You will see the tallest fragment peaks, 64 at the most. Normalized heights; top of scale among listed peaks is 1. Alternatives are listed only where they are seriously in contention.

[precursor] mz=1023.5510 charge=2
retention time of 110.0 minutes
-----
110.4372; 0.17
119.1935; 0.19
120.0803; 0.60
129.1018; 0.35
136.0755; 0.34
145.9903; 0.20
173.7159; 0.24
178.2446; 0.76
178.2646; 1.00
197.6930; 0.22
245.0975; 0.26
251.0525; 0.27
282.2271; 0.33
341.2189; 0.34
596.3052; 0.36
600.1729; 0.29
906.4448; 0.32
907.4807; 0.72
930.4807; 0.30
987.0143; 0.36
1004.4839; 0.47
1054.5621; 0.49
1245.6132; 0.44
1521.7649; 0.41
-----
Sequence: NILALYLQLAQDDTPMVK
Reliability: uncertain
Precursor neutral mass: 2045.087 Da
Annotation: y1-H2O (129.1018); immonium Y (136.0755); b3 (341.2189); y9 (1004.4839); y11 (1245.6132); y13 (1521.7649)

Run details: Yeast (Saccharomyces cerevisiae) strains expressing HA-tagged Tom40 or a Tom40-18 variant were compared with a pdr5-deletion strain carrying the empty p426-ADH vector, four replicates each. The design likely probes proteins associated with the mitochondrial outer membrane translocase Tom40. Sample conditions: organism: Saccharomyces cerevisiae. Digestion: trypsin. For these spectra the fragmentation method was HCD.